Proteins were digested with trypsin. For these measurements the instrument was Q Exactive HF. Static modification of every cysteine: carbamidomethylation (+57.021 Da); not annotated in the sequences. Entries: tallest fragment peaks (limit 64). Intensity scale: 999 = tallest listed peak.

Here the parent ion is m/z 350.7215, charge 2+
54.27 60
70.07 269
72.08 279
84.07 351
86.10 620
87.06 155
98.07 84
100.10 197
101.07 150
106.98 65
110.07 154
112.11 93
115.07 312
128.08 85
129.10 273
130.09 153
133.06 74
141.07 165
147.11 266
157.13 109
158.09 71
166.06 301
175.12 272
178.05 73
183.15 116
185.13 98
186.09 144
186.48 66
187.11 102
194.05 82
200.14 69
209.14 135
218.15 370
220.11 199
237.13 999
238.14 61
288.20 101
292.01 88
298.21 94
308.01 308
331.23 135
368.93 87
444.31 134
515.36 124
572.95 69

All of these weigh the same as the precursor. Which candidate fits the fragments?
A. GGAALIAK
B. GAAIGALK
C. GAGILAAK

Chosen: A (GGAALIAK). For the b and y ions, the match counts are 6 for A, 2 for B and 4 for C.

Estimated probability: 99%
Assigned peaks:
- immonium L/I, 86.10
- a2, 87.06
- y1-H2O, 129.10
- y1-NH3, 130.09
- y1, 147.11
- a3, 158.09
- b3, 186.09
- y2, 218.15
- y3, 331.23
- y4, 444.31
- y5, 515.36